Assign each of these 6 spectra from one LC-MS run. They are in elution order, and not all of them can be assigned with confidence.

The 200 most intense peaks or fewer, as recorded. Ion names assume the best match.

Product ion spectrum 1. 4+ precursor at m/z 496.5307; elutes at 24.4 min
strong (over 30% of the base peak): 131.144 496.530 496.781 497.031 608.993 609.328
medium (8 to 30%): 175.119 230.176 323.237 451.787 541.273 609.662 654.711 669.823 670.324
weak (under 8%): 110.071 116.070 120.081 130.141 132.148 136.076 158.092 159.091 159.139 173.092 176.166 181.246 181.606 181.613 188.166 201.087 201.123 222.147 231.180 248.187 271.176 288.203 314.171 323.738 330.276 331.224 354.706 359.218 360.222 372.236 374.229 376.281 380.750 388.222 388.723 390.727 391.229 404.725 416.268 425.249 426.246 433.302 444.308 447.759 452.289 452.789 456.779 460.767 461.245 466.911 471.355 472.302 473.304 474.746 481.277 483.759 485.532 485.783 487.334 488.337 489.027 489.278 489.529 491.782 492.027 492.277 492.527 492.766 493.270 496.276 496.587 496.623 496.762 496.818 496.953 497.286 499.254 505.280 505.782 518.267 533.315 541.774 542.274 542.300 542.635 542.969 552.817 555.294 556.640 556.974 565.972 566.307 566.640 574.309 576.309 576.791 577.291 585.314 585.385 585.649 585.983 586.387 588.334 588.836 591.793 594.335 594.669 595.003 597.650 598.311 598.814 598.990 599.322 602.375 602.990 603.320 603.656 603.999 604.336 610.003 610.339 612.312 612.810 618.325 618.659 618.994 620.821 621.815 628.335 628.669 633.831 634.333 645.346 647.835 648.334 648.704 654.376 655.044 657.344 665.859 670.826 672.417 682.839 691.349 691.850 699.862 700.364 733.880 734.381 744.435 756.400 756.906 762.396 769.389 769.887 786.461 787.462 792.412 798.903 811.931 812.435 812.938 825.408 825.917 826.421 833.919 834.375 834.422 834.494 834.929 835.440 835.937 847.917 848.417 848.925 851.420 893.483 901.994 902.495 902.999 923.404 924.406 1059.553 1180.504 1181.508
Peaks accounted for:
mz,ion
175.12,y1
288.20,y2
323.24,y3++
380.75,y4++
416.27,y5++
451.79,y6++
599.32,y9++
699.86,y11++
466.91,y11+++
756.40,y12++
542.30,y13+++
359.22,b1
472.30,b2
585.39,b3
672.42,b4
786.46,b5
158.09,y1-NH3
271.18,y2-NH3
372.24,y4-NH3++
555.29,y8-NH3++
647.84,y10-NH3++
691.35,y11-NH3++
331.22,a1
444.31,a2
492.03,precursor-H2O++++
492.28,precursor-NH3++++
496.53,precursor++++
130.14,reporter
131.14,reporter
132.15,reporter M+1
323.74,y3++ M+1
360.22,b1 M+1
452.29,y6++ M+1
452.79,y6++ M+2
473.30,b2 M+1
492.53,precursor-NH3++++ M+1
542.64,y13+++ M+1
542.97,y13+++ M+2
586.39,b3 M+1
648.33,y10-NH3++ M+1
691.85,y11-NH3++ M+1
700.36,y11++ M+1
756.91,y12++ M+1
787.46,b5 M+1
Proposed sequence: (+229.16)-ELISNASDAADK(+229.16)LR and a sodium ion in place of a proton (+21.982 Da), position not fixed by the fragments
Confidence: strong
Alternatives: none found
Source protein: Chaperone protein HtpG (htpG, P0A6Z5) | Observed mass: 1982.094 Da

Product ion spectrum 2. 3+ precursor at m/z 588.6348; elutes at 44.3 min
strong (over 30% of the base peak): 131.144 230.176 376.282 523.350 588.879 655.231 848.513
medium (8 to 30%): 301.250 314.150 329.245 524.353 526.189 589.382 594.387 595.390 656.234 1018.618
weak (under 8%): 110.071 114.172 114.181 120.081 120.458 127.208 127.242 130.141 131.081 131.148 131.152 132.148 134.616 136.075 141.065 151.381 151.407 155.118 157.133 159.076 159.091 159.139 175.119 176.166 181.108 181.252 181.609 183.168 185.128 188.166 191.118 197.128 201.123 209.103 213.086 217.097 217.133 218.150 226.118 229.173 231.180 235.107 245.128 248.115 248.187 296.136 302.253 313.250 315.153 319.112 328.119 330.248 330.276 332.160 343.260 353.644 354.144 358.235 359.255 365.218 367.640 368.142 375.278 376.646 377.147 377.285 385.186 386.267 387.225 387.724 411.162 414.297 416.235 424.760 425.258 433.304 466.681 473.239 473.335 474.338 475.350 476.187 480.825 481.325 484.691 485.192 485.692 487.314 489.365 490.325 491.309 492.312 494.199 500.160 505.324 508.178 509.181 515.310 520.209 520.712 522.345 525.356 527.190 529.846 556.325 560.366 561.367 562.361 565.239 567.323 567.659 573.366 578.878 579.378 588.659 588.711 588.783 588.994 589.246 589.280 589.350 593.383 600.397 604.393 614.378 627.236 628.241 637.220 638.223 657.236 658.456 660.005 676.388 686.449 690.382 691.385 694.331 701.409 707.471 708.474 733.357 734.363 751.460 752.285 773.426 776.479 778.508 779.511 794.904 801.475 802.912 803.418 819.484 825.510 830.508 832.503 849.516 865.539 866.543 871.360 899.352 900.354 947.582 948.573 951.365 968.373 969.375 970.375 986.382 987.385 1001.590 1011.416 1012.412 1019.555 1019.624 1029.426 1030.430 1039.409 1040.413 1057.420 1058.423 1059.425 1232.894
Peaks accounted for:
mz,ion
376.28,y1
523.35,y2
594.39,y3
707.47,y4
778.51,y5
865.54,y6
209.10,b2
296.14,b3
411.16,b4
526.19,b5
655.23,b6
328.12,b6++
752.29,b7
376.65,b7++
899.35,b8
986.38,b9
1057.42,b10
848.51,y6-NH3
424.76,y6-NH3++
508.18,b5-H2O
637.22,b6-H2O
319.11,b6-H2O++
367.64,b7-H2O++
968.37,b9-H2O
484.69,b9-H2O++
1039.41,b10-H2O
520.21,b10-H2O++
181.11,a2
627.24,a6
871.36,a8
1029.43,a10
131.08,int AS-CO
141.07,int AS-H2O
157.13,int AL-CO
159.08,int AS
185.13,int AL
217.10,int FS-H2O
217.13,int PF-CO
235.11,int FS
245.13,int PF
314.15,int PFS-H2O
332.16,int PFS
110.07,Imm-H
120.08,Imm-F
130.14,reporter
131.14,reporter
131.15,reporter
131.15,reporter
132.15,reporter M+1
315.15,int PFS-H2O M+1
368.14,b7-H2O++ M+1
377.15,b7++ M+1
377.29,y1 M+1
425.26,y6-NH3++ M+1
485.19,b9-H2O++ M+1
485.69,b9-H2O++ M+2
509.18,b5-H2O M+1
520.71,b10-H2O++ M+1
524.35,y2 M+1
525.36,y2 M+2
527.19,b5 M+1
595.39,y3 M+1
628.24,a6 M+1
638.22,b6-H2O M+1
656.23,b6 M+1
657.24,b6 M+2
708.47,y4 M+1
779.51,y5 M+1
849.52,y6-NH3 M+1
866.54,y6 M+1
900.35,b8 M+1
969.38,b9-H2O M+1
970.38,b9-H2O M+2
1030.43,a10 M+1
1040.41,b10-H2O M+1
1058.42,b10 M+1
1059.43,b10 M+2
Proposed sequence: HASDDEPFSALAFK(+229.16)
Confidence: very strong
Alternatives: none found
Chemical formula: C77[13C]4H119N18[15N]O25 | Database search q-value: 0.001 | Source protein: Elongation factor G (fusA, P0A6N0) | Observed mass: 1762.883 Da | Residues whose order the peaks leave open: H1-A2

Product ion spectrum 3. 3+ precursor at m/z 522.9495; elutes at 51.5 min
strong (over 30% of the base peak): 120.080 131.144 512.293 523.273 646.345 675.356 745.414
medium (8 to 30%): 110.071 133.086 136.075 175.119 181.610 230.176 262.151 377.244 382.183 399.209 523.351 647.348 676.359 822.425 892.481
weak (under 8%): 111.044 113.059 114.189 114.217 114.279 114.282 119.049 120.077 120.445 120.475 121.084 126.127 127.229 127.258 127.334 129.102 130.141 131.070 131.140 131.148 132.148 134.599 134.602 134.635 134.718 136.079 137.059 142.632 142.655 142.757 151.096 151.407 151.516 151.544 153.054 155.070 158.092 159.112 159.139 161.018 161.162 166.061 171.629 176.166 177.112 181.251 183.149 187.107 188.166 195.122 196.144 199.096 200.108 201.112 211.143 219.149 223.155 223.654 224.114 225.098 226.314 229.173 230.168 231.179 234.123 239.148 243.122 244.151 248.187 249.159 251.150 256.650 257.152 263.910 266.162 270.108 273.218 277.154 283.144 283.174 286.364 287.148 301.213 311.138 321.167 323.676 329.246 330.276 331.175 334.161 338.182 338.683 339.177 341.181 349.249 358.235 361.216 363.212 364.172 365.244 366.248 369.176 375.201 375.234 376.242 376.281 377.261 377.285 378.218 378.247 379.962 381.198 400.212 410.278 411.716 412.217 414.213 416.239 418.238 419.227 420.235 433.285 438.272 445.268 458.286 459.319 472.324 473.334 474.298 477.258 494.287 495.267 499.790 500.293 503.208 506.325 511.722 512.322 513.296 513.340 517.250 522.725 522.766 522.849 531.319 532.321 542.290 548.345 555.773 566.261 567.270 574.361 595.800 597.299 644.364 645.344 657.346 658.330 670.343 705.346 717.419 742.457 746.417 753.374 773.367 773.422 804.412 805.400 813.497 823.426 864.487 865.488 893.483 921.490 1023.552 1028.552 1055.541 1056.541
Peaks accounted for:
mz,ion
175.12,y1
262.15,y2
399.21,y3
200.11,y3++
512.29,y4
256.65,y4++
675.36,y5
338.18,y5++
822.43,y6
411.72,y6++
921.49,y7
595.80,y10++
646.35,b4
745.41,b5
892.48,b6
1055.54,b7
158.09,y1-NH3
381.20,y3-H2O
382.18,y3-NH3
494.29,y4-H2O
495.27,y4-NH3
657.35,y5-H2O
658.33,y5-NH3
804.41,y6-H2O
805.40,y6-NH3
223.16,int LH-CO
225.10,int HS
249.16,int YL-CO
251.15,int LH
270.11,int PGD
277.15,int YL
283.14,int FY-CO
311.14,int FY
369.18,int PGDV
414.21,int YLH
110.07,Imm-H
120.08,Imm-F
136.08,Imm-Y
230.17,intact tag
126.13,reporter
130.14,reporter
131.14,reporter
131.14,reporter
131.15,reporter
121.08,Imm-F M+1
132.15,reporter M+1
257.15,y4++ M+1
338.68,y5++ M+1
400.21,y3 M+1
412.22,y6++ M+1
513.30,y4 M+1
647.35,b4 M+1
676.36,y5 M+1
746.42,b5 M+1
823.43,y6 M+1
893.48,b6 M+1
1056.54,b7 M+1
Proposed sequence: (+229.16)-FPGDVFYLHSR
Confidence: very strong
Alternatives: none found
Chemical formula: C72[13C]4H108N17[15N]O18 | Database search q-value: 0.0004 | Source protein: ATP synthase subunit alpha (atpA, P0ABB2) | Observed mass: 1565.827 Da | Residues whose order the peaks leave open: P2-D4

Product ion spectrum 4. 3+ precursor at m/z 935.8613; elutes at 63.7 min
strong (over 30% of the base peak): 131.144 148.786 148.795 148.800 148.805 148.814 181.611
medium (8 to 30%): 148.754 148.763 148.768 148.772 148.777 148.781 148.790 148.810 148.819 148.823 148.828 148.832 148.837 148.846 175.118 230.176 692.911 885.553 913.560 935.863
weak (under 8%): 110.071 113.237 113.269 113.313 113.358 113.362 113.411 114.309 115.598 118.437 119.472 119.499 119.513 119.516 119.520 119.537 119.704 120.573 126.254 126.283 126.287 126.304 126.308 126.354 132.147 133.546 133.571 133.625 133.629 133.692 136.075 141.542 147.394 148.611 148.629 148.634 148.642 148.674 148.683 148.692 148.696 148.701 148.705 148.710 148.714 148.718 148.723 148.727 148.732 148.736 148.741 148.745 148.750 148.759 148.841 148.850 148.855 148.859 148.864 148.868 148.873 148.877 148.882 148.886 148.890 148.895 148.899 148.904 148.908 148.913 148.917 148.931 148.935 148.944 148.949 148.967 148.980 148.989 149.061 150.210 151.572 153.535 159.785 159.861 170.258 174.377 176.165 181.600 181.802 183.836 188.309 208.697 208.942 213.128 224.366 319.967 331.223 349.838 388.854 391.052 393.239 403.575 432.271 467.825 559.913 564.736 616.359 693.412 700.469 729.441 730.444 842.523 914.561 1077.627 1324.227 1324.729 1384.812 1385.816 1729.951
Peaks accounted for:
mz,ion
175.12,y1
700.47,y4
885.55,y6
1384.81,y11
692.91,y11++
331.22,b1
432.27,b2
616.36,b4
729.44,b5
842.52,b6
913.56,b7
136.08,Imm-Y
131.14,reporter
132.15,reporter M+1
693.41,y11++ M+1
730.44,b5 M+1
914.56,b7 M+1
1385.82,y11 M+1
Proposed sequence: (+229.16)-TTPSIIAYTQDGETLVGQPAK(+229.16)R with an M+1 precursor
Confidence: weak
Alternatives: (+229.16)-TTPSIIAYTQ(+0.98)DGETLVGQPAK(+229.16)R, very weak
Observed mass: 2804.562 Da (M+1 peak)

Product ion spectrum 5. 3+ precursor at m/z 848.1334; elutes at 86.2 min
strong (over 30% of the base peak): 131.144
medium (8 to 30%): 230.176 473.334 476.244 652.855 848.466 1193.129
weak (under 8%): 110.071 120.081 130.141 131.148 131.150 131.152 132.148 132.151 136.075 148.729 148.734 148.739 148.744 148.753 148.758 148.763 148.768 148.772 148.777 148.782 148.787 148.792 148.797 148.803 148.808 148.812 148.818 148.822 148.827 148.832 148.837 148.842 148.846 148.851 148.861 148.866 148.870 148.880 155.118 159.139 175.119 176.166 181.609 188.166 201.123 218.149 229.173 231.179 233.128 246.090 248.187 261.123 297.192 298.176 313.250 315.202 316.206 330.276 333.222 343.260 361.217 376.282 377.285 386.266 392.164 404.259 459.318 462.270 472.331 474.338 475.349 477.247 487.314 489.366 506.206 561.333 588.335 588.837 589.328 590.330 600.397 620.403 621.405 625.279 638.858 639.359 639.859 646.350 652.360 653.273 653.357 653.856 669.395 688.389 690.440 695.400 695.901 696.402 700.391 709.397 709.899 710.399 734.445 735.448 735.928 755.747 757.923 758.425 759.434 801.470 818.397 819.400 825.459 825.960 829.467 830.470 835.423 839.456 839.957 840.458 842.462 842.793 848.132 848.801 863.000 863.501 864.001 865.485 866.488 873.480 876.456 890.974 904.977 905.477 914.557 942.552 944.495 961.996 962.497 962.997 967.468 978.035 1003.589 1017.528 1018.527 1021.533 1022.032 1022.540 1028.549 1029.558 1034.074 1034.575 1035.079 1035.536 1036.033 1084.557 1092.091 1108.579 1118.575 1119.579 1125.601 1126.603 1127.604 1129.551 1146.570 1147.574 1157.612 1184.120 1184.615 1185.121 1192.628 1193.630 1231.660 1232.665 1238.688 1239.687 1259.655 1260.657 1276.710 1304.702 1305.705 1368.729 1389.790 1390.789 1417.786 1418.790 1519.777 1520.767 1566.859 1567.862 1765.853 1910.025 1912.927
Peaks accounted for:
mz,ion
376.28,y1
473.33,y2
620.40,y3
734.45,y4
865.49,y5
1028.55,y6
1125.60,y7
1238.69,y8
863.00,y10++
1034.07,y14++
361.22,b1
476.24,b2
589.33,b3
646.35,b4
818.40,b6
588.34,b7++
1304.70,b8
652.86,b8++
1417.79,b9
709.40,b9++
757.92,b10++
839.46,b11++
904.98,b12++
962.00,b13++
1035.54,b14++
1108.58,y7-NH3
700.39,b9-H2O++
333.22,a1
561.33,a3
1276.71,a8
1389.79,a9
842.46,precursor-NH3+++
848.13,precursor+++
233.13,int PY-CO
246.09,int MN
261.12,int PY
392.16,int PYM
459.32,int K(+229.16)E-CO
487.31,int K(+229.16)E
600.40,int K(+229.16)EL
120.08,Imm-F
136.08,Imm-Y
130.14,reporter
131.14,reporter
131.15,reporter
131.15,reporter
131.15,reporter
377.29,y1 M+1
474.34,y2 M+1
477.25,b2 M+1
588.84,b7++ M+1
590.33,b3 M+1
621.41,y3 M+1
653.36,b8++ M+1
653.86,b8++ M+2
709.90,b9++ M+1
710.40,b9++ M+2
735.45,y4 M+1
758.43,b10++ M+1
819.40,b6 M+1
839.96,b11++ M+1
840.46,b11++ M+2
842.79,precursor-NH3+++ M+1
863.50,y10++ M+1
864.00,y10++ M+2
866.49,y5 M+1
905.48,b12++ M+1
962.50,b13++ M+1
963.00,b13++ M+2
1029.56,y6 M+1
1036.03,b14++ M+1
1126.60,y7 M+1
1127.60,y7 M+2
1239.69,y8 M+1
1305.71,b8 M+1
1390.79,a9 M+1
1418.79,b9 M+1
Proposed sequence: (+229.16)-MDIGGDK(+229.16)ELPYMNFPK(+229.16)
Confidence: very strong
Alternatives: none found
Chemical formula: C107[13C]12H187N22[15N]3O31S2 | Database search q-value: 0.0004 | Source protein: Phosphoenolpyruvate-protein phosphotransferase (ptsI, P08839) | Observed mass: 2541.378 Da | Residues whose order the peaks leave open: G5-D6

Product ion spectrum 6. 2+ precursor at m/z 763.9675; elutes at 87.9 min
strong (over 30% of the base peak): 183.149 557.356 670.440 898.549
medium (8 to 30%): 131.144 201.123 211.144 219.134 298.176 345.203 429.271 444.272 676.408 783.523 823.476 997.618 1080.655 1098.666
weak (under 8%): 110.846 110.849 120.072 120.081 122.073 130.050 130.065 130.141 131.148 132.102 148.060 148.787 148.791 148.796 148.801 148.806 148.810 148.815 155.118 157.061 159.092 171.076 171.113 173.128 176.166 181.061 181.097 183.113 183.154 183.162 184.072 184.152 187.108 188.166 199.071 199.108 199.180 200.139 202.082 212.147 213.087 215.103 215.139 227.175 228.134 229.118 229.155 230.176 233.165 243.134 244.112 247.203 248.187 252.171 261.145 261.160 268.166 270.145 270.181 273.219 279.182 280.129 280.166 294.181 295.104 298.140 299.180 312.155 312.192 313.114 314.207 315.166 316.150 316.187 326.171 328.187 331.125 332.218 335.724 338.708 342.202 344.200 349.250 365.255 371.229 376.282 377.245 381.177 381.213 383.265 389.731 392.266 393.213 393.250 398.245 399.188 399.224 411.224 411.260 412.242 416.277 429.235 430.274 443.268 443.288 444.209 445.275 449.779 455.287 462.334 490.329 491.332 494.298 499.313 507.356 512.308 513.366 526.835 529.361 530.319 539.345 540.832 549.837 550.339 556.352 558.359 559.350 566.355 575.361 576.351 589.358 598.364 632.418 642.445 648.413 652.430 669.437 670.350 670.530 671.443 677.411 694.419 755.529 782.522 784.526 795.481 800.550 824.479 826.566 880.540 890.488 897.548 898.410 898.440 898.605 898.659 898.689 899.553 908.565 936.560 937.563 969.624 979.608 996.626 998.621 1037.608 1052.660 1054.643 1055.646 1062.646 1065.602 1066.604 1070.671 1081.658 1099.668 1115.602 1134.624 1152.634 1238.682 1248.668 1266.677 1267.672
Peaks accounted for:
mz,ion
132.10,y1
219.13,y2
332.22,y3
429.27,y4
530.32,y5
345.20,b1
444.27,b2
557.36,b3
670.44,b4
783.52,b5
898.55,b6
997.62,b7
1098.67,b8
201.12,y2-H2O
314.21,y3-H2O
411.26,y4-H2O
512.31,y5-H2O
539.35,b3-H2O
652.43,b4-H2O
880.54,b6-H2O
979.61,b7-H2O
1080.66,b8-H2O
416.28,a2
529.36,a3
642.45,a4
755.53,a5
969.62,a7
1070.67,a8
171.11,int TP-CO
181.10,int TP-H2O
183.15,int PL-CO
187.11,int DV-CO
199.11,int TP
199.18,int LL-CO
211.14,int PL
215.10,int DV
227.18,int LL
229.12,int LD
280.17,int VTP-H2O
294.18,int TPL-H2O
298.14,int DVT-H2O
298.18,int VTP
312.19,int TPL
316.15,int DVT
328.19,int LDV
342.20,int LLD
399.22,int TPLS
429.24,int LDVT
455.29,int LLLD
130.14,reporter
131.14,reporter
131.15,reporter
212.15,int PL M+1
299.18,int VTP M+1
430.27,y4 M+1
445.28,b2 M+1
558.36,b3 M+1
671.44,b4 M+1
784.53,b5 M+1
998.62,b7 M+1
1081.66,b8-H2O M+1
1099.67,b8 M+1
Proposed sequence: (+229.16)-DVLLLDVTPLSL
Confidence: very strong
Alternatives: none found
Chemical formula: C68[13C]4H124N13[15N]O21 | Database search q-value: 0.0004 | Source protein: Chaperone protein DnaK (dnaK, P0A6Z0) | Observed mass: 1525.920 Da | Residues whose order the peaks leave open: none

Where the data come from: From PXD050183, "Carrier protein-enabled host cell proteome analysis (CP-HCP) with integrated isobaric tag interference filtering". Sample species: Escherichia coli. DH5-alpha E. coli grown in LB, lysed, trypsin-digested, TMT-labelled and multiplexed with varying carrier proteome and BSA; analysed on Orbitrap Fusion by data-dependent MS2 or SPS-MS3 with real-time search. Conditions of this sample: strain: DH5-alpha; material: cell lysate digest; medium: LB broth. Digestion enzyme: trypsin. Measured on Orbitrap Fusion (HCD).